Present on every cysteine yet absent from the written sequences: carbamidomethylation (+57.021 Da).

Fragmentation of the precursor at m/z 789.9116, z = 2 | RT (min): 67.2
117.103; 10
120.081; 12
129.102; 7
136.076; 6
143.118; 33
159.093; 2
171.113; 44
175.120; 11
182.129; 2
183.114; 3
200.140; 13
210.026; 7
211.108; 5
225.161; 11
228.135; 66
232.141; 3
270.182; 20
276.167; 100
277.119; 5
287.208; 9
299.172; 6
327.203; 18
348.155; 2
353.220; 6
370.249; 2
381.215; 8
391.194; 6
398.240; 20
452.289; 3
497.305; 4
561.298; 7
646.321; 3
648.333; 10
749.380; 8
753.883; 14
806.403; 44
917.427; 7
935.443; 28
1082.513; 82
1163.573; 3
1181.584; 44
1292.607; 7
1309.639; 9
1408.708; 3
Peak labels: 276.17 y2, 1082.51 y10, 228.14 int VQ, 171.11 b2, 806.40 y8, 1181.58 y11, 143.12 a2, 935.44 y9, 270.18 b3, 398.24 b4, 327.20 int VVQ, 200.14 int VQ-CO, 120.08 imm. F, 175.12 y1, 648.33 y6, 1309.64 y12, 749.38 y7, 381.22 b4-NH3, 917.43 y9-H2O, 1292.61 y12-NH3, 561.30 y5, 391.19 y3, 277.12 int FE, 497.31 b5, 1408.71 y13, 646.32 y12-H2O++, 1163.57 y11-H2O
Rank 1: AVVQVFEGTSGIDTR
How sure: 0.99
Modified residues: none | Elemental formula: C68H111N19O24 | Matched intensity: 86% | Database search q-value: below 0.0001 | Protein: Vacuolar proton pump subunit B (BN1205_070070, B9PQR4)

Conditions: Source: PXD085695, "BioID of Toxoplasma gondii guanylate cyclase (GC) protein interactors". Sample species: Toxoplasma gondii RH. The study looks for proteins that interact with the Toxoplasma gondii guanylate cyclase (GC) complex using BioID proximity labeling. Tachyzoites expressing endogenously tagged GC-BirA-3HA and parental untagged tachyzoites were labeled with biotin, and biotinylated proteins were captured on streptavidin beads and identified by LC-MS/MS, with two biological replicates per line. Cleaved with trypsin. Measurements were performed with Q Exactive as the instrument.